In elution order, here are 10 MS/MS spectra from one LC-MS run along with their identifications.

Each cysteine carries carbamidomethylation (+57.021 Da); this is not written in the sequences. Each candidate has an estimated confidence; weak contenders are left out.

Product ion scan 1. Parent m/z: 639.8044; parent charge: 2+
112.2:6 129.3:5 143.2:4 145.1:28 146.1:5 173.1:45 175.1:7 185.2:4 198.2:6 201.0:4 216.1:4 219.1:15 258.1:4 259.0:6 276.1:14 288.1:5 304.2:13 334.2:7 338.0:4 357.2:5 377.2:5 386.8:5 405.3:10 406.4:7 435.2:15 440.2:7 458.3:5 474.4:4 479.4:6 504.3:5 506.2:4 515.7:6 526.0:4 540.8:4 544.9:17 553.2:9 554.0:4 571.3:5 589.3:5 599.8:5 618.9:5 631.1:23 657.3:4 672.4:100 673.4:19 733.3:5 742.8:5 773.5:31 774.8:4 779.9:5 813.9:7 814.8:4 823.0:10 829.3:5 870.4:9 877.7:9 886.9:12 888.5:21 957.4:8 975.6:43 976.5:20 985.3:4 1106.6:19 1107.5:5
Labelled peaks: 145.1 a2 | 173.1 b2 | 175.1 y1 | 276.1 a3 or y2 | 304.2 b3 | 405.3 y3 | 504.3 y4 | 506.2 b5 | 544.9 y10-18(2+) | 554.0 y10(2+) | 631.1 prec-18(2+) | 672.4 y6 | 673.4 y6 13C | 773.5 y7 | 870.4 y8-18 | 888.5 y8 | 975.6 y9 | 976.5 y9 13C | 1106.6 y10 | 1107.5 y10 13C
Assignment: TAMSDTPAVETR (99%)
Modifications: none
Share of listed intensity explained: 62%
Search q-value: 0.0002
Measured neutral mass: 1277.594 Da

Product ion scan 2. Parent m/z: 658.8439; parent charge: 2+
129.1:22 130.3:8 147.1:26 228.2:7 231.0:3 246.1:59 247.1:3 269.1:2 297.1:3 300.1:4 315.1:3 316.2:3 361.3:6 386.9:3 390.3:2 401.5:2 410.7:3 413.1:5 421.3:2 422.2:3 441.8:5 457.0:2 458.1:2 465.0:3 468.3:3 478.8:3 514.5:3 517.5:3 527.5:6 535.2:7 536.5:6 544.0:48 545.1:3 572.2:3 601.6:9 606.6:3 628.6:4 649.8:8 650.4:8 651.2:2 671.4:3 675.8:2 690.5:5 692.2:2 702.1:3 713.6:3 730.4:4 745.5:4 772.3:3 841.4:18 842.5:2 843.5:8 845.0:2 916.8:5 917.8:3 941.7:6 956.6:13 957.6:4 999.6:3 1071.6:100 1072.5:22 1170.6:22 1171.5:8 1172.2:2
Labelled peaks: 129.1 y1-18 | 147.1 y1 | 228.2 y2-18 | 231.0 b2 | 246.1 y2 | 361.3 y3 | 544.0 y10(2+) | 572.2 b5 | 601.6 y11(2+) | 671.4 b6 | 745.5 y7 | 772.3 b7 | 843.5 b8 | 941.7 y9-17 | 956.6 b9 | 957.6 b9 13C | 1071.6 b10 | 1072.5 b10 13C | 1170.6 b11 | 1171.5 b11 13C
Assignment: DDQGRVTALDVK (99%)
Modifications: none
Share of listed intensity explained: 69%
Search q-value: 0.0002
Species: Methylorubrum extorquens
Measured neutral mass: 1315.673 Da

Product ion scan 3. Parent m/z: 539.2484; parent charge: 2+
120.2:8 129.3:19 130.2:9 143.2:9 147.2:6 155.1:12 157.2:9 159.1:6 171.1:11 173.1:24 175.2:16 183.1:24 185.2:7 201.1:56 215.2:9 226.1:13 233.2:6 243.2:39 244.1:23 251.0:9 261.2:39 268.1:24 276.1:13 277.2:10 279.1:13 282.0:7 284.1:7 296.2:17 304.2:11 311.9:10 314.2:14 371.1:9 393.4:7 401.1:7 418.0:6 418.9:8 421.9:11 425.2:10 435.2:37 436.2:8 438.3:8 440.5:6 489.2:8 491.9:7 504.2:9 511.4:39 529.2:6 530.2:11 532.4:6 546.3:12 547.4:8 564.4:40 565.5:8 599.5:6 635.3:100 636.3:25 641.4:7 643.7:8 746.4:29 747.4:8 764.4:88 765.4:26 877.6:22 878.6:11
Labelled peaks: 157.2 y1-18 | 173.1 a2 | 175.2 y1 | 183.1 b2-18 | 201.1 b2 | 296.2 b3-18 | 304.2 y2 | 314.2 b3 | 425.2 b4-18 | 435.2 y3 | 436.2 y3 13C | 530.2 prec-18(2+) | 546.3 y4-18 | 564.4 y4 | 565.5 y4 13C | 635.3 y5 | 636.3 y5 13C | 746.4 y6-18 or a7 | 764.4 y6 | 765.4 y6 13C | 877.6 y7 | 878.6 y7 13C
Assignment: EAIEAEMER (99%)
Modifications: none
Share of listed intensity explained: 55%
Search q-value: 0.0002
Species: Methylorubrum extorquens
Measured neutral mass: 1076.482 Da

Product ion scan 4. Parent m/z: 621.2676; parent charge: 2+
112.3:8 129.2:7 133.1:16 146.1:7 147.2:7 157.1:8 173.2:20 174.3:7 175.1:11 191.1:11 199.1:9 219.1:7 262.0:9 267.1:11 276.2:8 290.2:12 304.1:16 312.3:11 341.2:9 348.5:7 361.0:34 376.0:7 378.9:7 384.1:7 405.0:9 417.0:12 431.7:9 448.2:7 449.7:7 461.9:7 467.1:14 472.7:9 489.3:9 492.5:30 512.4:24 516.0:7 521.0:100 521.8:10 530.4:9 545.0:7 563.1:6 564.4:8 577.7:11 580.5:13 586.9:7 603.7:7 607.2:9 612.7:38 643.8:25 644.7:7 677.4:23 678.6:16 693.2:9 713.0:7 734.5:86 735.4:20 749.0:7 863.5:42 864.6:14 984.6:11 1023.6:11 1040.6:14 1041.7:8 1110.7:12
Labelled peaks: 157.1 y1-18 | 175.1 y1 | 191.1 a2 | 219.1 b2 | 304.1 y2 | 361.0 b3-18 | 467.1 y3 | 512.4 y8(2+) | 580.5 y4 | 612.7 prec-18(2+) | 677.4 y5 | 734.5 y6 | 735.4 y6 13C | 863.5 y7 | 864.6 y7 13C | 1023.6 y8 | 1110.7 y9
Assignment: MSCEGPLYER (99%)
Modifications: only the fixed ones
Share of listed intensity explained: 41%
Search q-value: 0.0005
Measured neutral mass: 1240.521 Da

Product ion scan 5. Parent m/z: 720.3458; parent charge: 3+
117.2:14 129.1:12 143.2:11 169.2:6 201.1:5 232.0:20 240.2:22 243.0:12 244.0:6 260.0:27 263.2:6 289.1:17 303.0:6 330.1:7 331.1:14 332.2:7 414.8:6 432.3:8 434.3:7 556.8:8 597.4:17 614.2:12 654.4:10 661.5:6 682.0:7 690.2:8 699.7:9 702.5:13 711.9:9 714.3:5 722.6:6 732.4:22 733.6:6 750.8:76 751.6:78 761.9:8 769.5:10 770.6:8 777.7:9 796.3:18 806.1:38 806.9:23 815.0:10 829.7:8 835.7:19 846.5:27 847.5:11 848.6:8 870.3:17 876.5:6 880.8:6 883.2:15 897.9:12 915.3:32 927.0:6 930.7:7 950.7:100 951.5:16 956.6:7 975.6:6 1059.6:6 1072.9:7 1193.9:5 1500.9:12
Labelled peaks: 232.0 a2 | 260.0 b2 | 289.1 y2 | 303.0 a3 | 331.1 b3 | 597.4 y11(2+) | 702.5 y13(2+) | 732.4 y7 | 733.6 y7 13C | 750.8 y14(2+) | 777.7 b15-18(2+) or b15-17(2+) | 806.1 b16-18(2+) or y15-18(2+) | 815.0 y15(2+) or b16(2+) | 915.3 y17(2+) | 927.0 b18-18(2+) | 950.7 y18(2+) | 975.6 y9 | 1500.9 y14
Assignment: VCAAEQPPLSMKDGSGLENR (99%)
Modifications: only the fixed ones
Share of listed intensity explained: 45%
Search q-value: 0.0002
Measured neutral mass: 2158.016 Da

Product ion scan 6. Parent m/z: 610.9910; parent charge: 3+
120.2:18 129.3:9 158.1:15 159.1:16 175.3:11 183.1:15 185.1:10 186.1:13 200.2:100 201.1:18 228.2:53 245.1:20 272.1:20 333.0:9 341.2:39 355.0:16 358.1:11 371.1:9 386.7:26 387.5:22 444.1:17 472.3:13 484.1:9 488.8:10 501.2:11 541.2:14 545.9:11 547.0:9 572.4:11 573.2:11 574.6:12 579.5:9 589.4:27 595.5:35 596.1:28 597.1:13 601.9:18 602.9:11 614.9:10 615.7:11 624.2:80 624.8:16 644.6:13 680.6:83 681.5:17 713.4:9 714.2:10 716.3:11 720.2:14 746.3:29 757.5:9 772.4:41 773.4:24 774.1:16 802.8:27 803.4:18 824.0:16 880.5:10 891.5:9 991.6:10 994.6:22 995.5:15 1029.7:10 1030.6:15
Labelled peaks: 158.1 y1-17 | 175.3 y1 | 200.2 a2 | 228.2 b2 | 341.2 b3 | 472.3 b4 | 589.4 y5 | 595.5 y11(2+) | 624.2 y12(2+) | 680.6 y13(2+) | 802.8 y15(2+) | 991.6 y9
Assignment: NILMIGPTGCGKTEIAR (99%)
Modifications: only the fixed ones
Share of listed intensity explained: 39%
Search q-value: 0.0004
Species: Methylorubrum extorquens
Measured neutral mass: 1829.951 Da

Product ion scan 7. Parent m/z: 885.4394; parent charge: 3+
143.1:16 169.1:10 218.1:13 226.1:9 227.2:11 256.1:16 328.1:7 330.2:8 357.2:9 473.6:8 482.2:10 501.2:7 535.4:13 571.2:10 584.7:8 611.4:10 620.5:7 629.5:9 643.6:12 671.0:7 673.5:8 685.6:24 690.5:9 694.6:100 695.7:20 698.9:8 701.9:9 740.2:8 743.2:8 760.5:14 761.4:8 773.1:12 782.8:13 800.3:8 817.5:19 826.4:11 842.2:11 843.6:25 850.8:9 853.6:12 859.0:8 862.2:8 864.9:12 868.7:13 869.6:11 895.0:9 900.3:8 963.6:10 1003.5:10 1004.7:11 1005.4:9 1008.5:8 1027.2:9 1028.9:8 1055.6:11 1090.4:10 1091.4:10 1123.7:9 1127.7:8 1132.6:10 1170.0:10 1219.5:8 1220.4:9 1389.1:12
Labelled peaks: 143.1 a2 | 218.1 y2 | 330.2 y3-17 | 473.6 y9(2+) | 482.2 b5-18 | 535.4 y5 | 611.4 b6-18 | 629.5 b6 | 694.6 y14(2+) | 760.5 y7 | 761.4 y7 13C | 817.5 y8 | 826.4 b16(2+) | 864.9 y17(2+) | 1003.5 y10 | 1055.6 b10 | 1132.6 y11 | 1219.5 y12 or b24(2+)
Assignment: AVLDTEISPELVPASEGEGPQSTEAK (90%)
Modifications: none
Share of listed intensity explained: 38%
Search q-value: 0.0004
Species: Methylorubrum extorquens
Measured neutral mass: 2653.296 Da

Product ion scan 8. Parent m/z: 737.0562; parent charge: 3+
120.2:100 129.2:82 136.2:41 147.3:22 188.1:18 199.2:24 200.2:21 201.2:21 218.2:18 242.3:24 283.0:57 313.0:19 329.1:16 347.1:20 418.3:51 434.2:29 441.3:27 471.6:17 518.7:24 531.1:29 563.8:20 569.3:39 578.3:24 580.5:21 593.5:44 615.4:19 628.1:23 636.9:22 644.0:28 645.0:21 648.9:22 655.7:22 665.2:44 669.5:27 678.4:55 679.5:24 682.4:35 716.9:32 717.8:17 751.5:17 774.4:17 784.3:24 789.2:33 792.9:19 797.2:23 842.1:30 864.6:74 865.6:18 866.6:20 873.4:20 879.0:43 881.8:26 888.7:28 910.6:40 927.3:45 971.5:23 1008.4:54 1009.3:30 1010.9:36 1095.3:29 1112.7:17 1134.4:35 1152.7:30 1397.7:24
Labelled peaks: 120.2 imm F | 129.2 y1-18 | 147.3 y1 | 218.2 y2 | 242.3 b2 | 313.0 b3 | 329.1 y3-18 | 347.1 y3 | 418.3 y4 | 441.3 b5 | 531.1 y5 | 569.3 b6 | 678.4 y6 | 679.5 y6 13C | 682.4 b7 | 864.6 y8 | 865.6 y8 13C | 910.6 b9 | 1008.4 y10 | 1009.3 y10 13C | 1095.3 y11 | 1152.7 y12
Assignment: LKAGAQLLDFGSGSGEFLAEAK (99%)
Modifications: none
Share of listed intensity explained: 43%
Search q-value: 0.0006
Measured neutral mass: 2208.147 Da

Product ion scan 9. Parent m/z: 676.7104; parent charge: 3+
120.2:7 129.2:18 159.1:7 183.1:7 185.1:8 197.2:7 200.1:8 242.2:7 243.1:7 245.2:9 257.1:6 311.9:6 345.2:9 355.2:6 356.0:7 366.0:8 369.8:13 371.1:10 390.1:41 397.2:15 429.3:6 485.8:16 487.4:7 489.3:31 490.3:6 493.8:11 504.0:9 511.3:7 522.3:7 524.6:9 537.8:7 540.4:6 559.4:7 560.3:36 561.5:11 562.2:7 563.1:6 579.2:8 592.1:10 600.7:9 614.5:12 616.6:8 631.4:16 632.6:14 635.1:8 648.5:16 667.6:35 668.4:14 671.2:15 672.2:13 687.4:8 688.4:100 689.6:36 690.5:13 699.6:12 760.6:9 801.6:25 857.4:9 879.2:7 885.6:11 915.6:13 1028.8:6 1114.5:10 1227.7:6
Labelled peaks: 245.2 y2-17 or y5(2+) | 390.1 y4 | 429.3 b7(2+) | 489.3 y5 | 490.3 y5 13C | 560.3 y6 | 561.5 y6 13C | 614.5 b11(2+) or b5-17 | 631.4 y7 or b5 | 635.1 y14(2+) | 688.4 y8 | 689.6 y8 13C | 699.6 b13(2+) or y15(2+) | 760.6 b6 | 801.6 y9 | 857.4 b7 | 1227.7 b11
Assignment: FKELIEPLADALGAAVGASR (99%)
Modifications: none
Share of listed intensity explained: 45%
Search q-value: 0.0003
Measured neutral mass: 2027.109 Da

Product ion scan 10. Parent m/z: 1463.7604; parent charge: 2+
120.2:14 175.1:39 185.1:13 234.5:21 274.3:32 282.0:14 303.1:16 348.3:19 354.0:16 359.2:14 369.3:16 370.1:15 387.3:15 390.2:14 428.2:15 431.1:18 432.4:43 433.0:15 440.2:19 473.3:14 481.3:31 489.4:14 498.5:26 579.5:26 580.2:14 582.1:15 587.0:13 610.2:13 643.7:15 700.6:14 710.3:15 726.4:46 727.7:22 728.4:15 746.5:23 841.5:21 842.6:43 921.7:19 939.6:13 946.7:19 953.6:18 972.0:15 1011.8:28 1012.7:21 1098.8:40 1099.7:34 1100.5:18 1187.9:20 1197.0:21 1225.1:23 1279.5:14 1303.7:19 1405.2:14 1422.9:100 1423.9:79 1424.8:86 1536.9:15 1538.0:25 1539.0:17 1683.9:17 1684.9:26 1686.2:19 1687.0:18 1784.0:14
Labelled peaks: 175.1 y1 | 274.3 y2 | 348.3 b3 | 432.4 y4 | 579.5 y5 | 726.4 y6 | 746.5 b7 | 841.5 y7 | 842.6 y16(2+) | 1011.8 y9 | 1012.7 y9 13C | 1098.8 y10 | 1099.7 y10 13C | 1422.9 y14 | 1423.9 y14 13C | 1536.9 y15 | 1683.9 y16
Assignment: FLSTSPLAAQQVFNPGGLSGLDFFGTVR (90%)
Modifications: none
Share of listed intensity explained: 42%
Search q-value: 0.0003
Measured neutral mass: 2925.506 Da

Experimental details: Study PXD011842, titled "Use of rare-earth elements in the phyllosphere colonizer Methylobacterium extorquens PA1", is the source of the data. The sample was sourced from Methylorubrum extorquens PA1. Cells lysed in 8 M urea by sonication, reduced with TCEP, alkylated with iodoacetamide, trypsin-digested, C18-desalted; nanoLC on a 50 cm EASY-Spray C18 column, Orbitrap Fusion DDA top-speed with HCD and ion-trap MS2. Experimental condition: strain: PA1; material: bacterial cells. Peptides were produced with trypsin as the protease. How were the spectra acquired? On Orbitrap Fusion, using HCD. MS2 resolution: low (0.5 m/z tolerance).